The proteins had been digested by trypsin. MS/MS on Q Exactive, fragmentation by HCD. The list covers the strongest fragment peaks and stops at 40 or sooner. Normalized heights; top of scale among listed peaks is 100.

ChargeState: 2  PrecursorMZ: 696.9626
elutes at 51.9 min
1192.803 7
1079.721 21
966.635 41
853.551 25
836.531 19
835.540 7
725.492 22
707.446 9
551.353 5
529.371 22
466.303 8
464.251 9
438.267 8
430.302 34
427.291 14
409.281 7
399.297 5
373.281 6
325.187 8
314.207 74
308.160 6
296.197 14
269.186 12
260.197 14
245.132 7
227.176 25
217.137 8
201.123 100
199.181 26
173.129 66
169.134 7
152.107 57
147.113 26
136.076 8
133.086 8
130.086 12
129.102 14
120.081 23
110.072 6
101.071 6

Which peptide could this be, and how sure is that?
SLLLLQK[Crotonyl]VGLIK - 99%

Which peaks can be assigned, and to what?
mz,ion
201.123,b2
314.207,b3
173.129,a2
966.635,y8
430.302,y4
147.113,y1
199.181,int(LL-CO)
227.176,int(LL)
853.551,y7
529.371,y5
725.492,y6
1079.721,y9
836.531,y7-NH3
260.197,y2
129.102,y1-H2O
296.197,b3-H2O
427.291,b4
130.086,y1-NH3
466.303,int(K[Crotonyl]VGL)
325.187,int(QK[Crotonyl])
409.281,b4-H2O
1192.803,y10
101.071,imm Q
373.281,y3
399.297,a4
551.353,int(LLQK[Crotonyl])